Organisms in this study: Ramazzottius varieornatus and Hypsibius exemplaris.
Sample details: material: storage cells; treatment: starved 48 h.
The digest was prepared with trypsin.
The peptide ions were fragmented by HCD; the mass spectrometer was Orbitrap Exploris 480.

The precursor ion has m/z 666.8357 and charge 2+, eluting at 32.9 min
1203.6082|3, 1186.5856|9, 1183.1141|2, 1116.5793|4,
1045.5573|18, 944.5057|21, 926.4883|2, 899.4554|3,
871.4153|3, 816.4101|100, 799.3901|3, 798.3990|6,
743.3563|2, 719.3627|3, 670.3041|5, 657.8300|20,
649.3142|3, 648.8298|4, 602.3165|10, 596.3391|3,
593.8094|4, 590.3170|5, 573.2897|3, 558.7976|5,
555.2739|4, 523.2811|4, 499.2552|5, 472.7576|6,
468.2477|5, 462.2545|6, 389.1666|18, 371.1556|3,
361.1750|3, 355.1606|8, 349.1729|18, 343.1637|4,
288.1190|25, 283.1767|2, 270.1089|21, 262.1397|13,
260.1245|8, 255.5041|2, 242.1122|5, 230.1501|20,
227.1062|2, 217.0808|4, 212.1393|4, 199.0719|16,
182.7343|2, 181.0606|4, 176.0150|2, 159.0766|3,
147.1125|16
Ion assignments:
y(1) +K 147.1125
y(2) +D 262.1397
y(3) +S 349.1729
y(4) +L 462.2545
y(5) +Q 590.3170
y(6) +E 719.3627
y(7) +P 816.4101
y(8) +K 944.5057
y(8) 2+ 472.7576
y(9) +T 1045.5573
y(9) 2+ 523.2811
y(10) +A 1116.5793
y(10) 2+ 558.7976
y(11) +S 1203.6082
y(11) 2+ 602.3165
b(2) +(ac)-SS 217.0808
b(3) +A 288.1190
b(4) +T 389.1666
b(7) +KPE 743.3563
b(8) +Q 871.4153
y(5)-NH3 573.2897
y(7)-H2O 798.3990
y(7)-NH3 799.3901
y(8)-H2O 926.4883
y(11)-NH3 1186.5856
y(11)-NH3 2+ 593.8094
b(2)-H2O 199.0719
b(3)-H2O 270.1089
b(4)-H2O 371.1556
b(5)-H2O 499.2552
a(3) 260.1245
precursor-H2O 2+ 657.8300
SA internal 159.0766
TK-H2O internal 212.1393
TK internal 230.1501
PEQ internal 355.1606
PEQL internal 468.2477
PEQLS internal 555.2739
PEQLSD internal 670.3041
What it could be:
1) (ac)-SSATKPEQLSDK (very high, 99%)
Modified residues: acetylation on the N-terminus
Elemental formula: C55H93N15O23
Theoretical neutral mass: 1331.6569 Da
Share of listed intensity explained: 91%
Bond coverage: 11 of 11
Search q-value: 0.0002